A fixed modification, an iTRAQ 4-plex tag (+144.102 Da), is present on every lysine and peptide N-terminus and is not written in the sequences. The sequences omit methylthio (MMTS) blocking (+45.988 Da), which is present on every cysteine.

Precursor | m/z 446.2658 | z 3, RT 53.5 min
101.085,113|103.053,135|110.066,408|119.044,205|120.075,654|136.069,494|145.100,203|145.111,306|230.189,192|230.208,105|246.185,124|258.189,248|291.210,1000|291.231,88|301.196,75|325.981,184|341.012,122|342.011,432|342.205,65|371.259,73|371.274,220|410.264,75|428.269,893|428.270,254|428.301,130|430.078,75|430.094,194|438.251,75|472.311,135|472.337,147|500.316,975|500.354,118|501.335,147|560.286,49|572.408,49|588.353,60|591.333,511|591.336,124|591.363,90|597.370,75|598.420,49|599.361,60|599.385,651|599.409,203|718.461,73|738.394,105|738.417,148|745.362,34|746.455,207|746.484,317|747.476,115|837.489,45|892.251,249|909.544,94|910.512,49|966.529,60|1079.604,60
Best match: LLEVFYHK (99%)
Molecular formula: C60[13C]6H101N13[15N]2O14 | Theoretical neutral mass: 1335.7794 Da | Error: -2.9 ppm | Share of listed intensity explained: 34% | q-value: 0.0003 | Observed mass: 1335.776 Da | Order not shown by the fragments: none
Assignments: y1 291.210, b3 500.316, b4 599.385, y2 428.270, b1 258.189, b2 371.274, b5 746.455, y3 591.336, y4 738.394, y2-H2O 410.264, a5 718.461, y6 966.529, y7 1079.604, y5 837.489

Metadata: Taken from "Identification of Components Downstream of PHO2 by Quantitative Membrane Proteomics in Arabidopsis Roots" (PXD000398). The specimen is from Arabidopsis thaliana. Conditions of this sample: material: root; fraction: SCX fraction 48. Digestion protease: trypsin. Measurements were performed with TripleTOF 5600 as the instrument.